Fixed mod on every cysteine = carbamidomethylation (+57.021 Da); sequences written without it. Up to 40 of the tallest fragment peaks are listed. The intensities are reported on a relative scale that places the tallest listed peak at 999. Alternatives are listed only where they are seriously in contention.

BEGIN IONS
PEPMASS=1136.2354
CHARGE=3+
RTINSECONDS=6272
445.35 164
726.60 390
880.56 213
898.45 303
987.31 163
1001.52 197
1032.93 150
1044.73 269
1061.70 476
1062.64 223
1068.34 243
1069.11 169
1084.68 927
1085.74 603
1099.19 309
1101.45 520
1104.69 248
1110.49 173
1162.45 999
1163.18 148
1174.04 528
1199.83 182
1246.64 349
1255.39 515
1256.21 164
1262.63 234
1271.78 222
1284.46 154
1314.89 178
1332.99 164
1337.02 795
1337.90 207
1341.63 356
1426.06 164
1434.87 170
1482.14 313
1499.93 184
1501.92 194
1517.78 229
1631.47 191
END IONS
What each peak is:
y4: 445.35
y7 +PAI: 726.60
y10 +PFN: 1084.68
y11 +D: 1199.83
y12 +D: 1314.89
y14 +GK: 1499.93
y19^2+: 987.31
y22^2+ +PIY: 1174.04
y23^2+ +Y: 1255.39
y24^2+ +Y: 1337.02
y27^3+ +SNK: 1001.52
b8: 1061.70
b10 +PI: 1271.78
b11 +Y: 1434.87
b19^2+: 1104.69
b20^2+ +D: 1162.45
b22^2+ +PF: 1284.46
b26^2+: 1482.14
b7-H2O: 880.56
b8 isotope: 1062.64
y10 isotope: 1085.74
Proposed peptide: LYESNKYYPIYGSSELGKDDPFNPAIALNK
Posterior probability: 0.90
Mods: none
Formula: C157H232N36O49
Calculated monoisotopic mass: 3405.6769 Da
Precursor mass error: +2.2 ppm
Share of listed intensity explained: 63%
Protein: Protein DltD (dltD, A0A0H3K6Z5)
Location: 57-86
Precursor neutral mass: 3405.684 Da

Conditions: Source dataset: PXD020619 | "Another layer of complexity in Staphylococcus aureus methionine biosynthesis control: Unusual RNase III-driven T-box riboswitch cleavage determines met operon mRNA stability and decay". Sample source (organism): Staphylococcus aureus subsp. aureus str. Newman. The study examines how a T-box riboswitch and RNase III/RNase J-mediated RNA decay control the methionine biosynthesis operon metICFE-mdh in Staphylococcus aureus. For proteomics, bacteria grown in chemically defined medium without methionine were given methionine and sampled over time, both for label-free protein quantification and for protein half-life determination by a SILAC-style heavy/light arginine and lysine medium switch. Recorded for this sample: strain: Newman; material: cells; medium: chemically defined medium without methionine; treatment: methionine addition after methionine deprivation; dose: 10 mM methionine; time: 240 min after methionine addition; method: Orbitrap Elite, label-free. Cleaved with trypsin. Tandem mass spectra were obtained by CID. Fragments were measured at unit resolution, so match them within 0.5 m/z.